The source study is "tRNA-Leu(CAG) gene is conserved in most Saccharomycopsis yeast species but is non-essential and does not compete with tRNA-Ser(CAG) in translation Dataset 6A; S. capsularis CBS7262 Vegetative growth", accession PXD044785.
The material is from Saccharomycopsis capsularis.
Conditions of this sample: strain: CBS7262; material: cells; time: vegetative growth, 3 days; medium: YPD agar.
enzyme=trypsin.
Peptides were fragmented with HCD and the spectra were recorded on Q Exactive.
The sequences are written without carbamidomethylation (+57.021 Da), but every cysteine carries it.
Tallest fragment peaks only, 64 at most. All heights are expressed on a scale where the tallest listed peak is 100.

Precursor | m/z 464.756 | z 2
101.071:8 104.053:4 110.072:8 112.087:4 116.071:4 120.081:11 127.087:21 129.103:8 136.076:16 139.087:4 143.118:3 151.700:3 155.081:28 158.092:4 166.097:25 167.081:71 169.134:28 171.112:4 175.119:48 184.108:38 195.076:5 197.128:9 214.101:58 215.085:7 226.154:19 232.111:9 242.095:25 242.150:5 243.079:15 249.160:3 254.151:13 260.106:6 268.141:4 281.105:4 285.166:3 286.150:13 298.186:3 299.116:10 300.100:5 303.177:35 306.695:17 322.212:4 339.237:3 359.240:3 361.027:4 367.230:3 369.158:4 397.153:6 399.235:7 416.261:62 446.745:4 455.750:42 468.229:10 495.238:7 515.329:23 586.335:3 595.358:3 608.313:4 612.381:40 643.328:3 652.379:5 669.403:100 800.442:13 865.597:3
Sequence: QMGPVIQR
Confidence: 0.99
Elemental formula: C39H69N13O11S; Monoisotopic mass: 927.4960 Da; Explained intensity: 64%; From protein: Type I co-chaperone YDJ1 (DASC09_007880, A0AAV5QH13); Position in protein: 171-178; Measured neutral mass: 927.497 Da; Order not fixed by the main ion series: none
Fragment annotation:
101.071 8 a1
104.053 4 Imm-M
110.072 8 n/a
112.087 4 Imm-R-NH3
116.071 4 n/a
120.081 11 n/a
127.087 21 int. GP-CO
129.103 8 n/a
136.076 16 n/a
139.087 4 n/a
143.118 3 n/a
151.700 3 n/a
155.081 28 int. GP
158.092 4 y1-NH3
166.097 25 n/a
167.081 71 n/a
169.134 28 int. PV-CO
171.112 4 n/a
175.119 48 y1
184.108 38 n/a
195.076 5 n/a
197.128 9 int. PV
214.101 58 n/a
215.085 7 n/a
226.154 19 n/a
232.111 9 a2
242.095 25 b2-H2O
242.150 5 int. IQ
243.079 15 b2-NH3
249.160 3 n/a
254.151 13 int. GPV
260.106 6 b2
268.141 4 n/a
281.105 4 n/a
285.166 3 y2-H2O
286.150 13 y2-NH3
298.186 3 n/a
299.116 10 b3-H2O
300.100 5 b3-NH3
303.177 35 y2
306.695 17 y5++
322.212 4 n/a
339.237 3 n/a
359.240 3 n/a
361.027 4 n/a
367.230 3 n/a
369.158 4 n/a
397.153 6 b4-NH3
399.235 7 y3-NH3
416.261 62 y3
446.745 4 n/a
455.750 42 precursor-H2O++
468.229 10 n/a
495.238 7 b5-H2O
515.329 23 y4
586.335 3 n/a
595.358 3 y5-NH3
608.313 4 n/a
612.381 40 y5
643.328 3 n/a
652.379 5 y6-NH3
669.403 100 y6
800.442 13 y7
865.597 3 n/a